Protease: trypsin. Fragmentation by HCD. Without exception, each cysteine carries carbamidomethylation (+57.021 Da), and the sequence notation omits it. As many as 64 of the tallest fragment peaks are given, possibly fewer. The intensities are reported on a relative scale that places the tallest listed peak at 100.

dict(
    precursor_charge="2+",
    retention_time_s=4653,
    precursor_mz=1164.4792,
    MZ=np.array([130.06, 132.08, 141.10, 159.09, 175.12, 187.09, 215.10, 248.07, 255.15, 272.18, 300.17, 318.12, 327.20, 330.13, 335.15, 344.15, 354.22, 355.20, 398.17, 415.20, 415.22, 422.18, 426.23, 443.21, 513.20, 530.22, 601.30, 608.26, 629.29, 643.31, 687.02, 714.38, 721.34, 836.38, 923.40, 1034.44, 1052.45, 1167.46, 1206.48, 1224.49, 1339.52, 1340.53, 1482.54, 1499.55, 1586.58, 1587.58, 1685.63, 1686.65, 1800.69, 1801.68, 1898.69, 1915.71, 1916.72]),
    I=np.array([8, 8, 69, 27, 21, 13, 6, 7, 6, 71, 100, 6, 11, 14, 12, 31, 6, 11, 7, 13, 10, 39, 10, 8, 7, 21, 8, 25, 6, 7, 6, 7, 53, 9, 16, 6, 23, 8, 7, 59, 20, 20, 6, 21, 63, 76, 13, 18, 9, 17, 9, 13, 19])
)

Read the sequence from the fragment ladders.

The precursor m/z of 1164.4792 at charge 2+ translates to a neutral mass of 2326.944 Da.

Reading the y ions from the C-terminus, with water plus a proton (19.018) as the start:
y1 175.12: +156.10 = R
y2 335.15: +160.03 = C(+57.02)
y3 422.18: +87.03 = S
y4 608.26: +186.08 = W
y5 721.34: +113.08 = L/I
y6 836.38: +115.04 = D
y7 923.40: +87.02 = S
y8 1052.45: +129.05 = E
y9 1167.46: +115.01 = D
y10 1224.49: +57.03 = G
y11 1339.52: +115.03 = D
y12 1499.55: +160.03 = C(+57.02)
y13 1586.58: +87.03 = S
y15 1800.69: +214.11 = possibly D + V
y16 1915.71: +115.02 = D
Gap between the last y ion and the whole peptide (MH+): 412.24 = a gap of unknown composition

b ladder as read from the N-terminus, with a proton (1.007) as the base:
b2 300.17: +299.16 = possibly L/I + W
b ion 643.31: +343.14 = a gap of unknown composition

b 300.17 plus y 1915.71 differs from the neutral mass plus two protons by 113.08 = L/I
b 643.31 plus y 1800.69 differs from the neutral mass plus two protons by 115.04 = D
b 643.31 plus y 1586.58 differs from the neutral mass plus two protons by 99.07 = V

Partial sequence: [299.16]LDDVSCDGDESDLWSCR. I and L are not distinguished.

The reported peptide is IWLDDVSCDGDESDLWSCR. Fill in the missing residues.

The gap of 299.16 is IW, calculated 299.163.
Total: 2326.947 Da calculated, 2326.944 Da from the precursor.

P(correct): 0.99
Peak annotations: 175.12 is y1, 335.15 is y2, 422.18 is y3, 608.26 is y4, 721.34 is y5, 836.38 is y6, 923.40 is y7, 1052.45 is y8, 1167.46 is y9, 1224.49 is y10, 1339.52 is y11, 1499.55 is y12, 1586.58 is y13, 1800.69 is y15, 1915.71 is y16, 300.17 is b2, 643.31 is b5, 318.12 is y2-17, 1034.44 is y8-18, 1206.48 is y10-18, 1898.69 is y16-17, 272.18 is a2, 215.10 is DV internal, 248.07 is SC internal, 330.13 is DDV internal, 344.15 is LDD internal, 415.20 is WLD internal, 443.21 is LDDV internal, 530.22 is WLDD internal, 159.09 is immonium W, 1340.53 is y11 isotope, 1587.58 is y13 isotope, 1801.68 is y15 isotope, 1916.72 is y16 isotope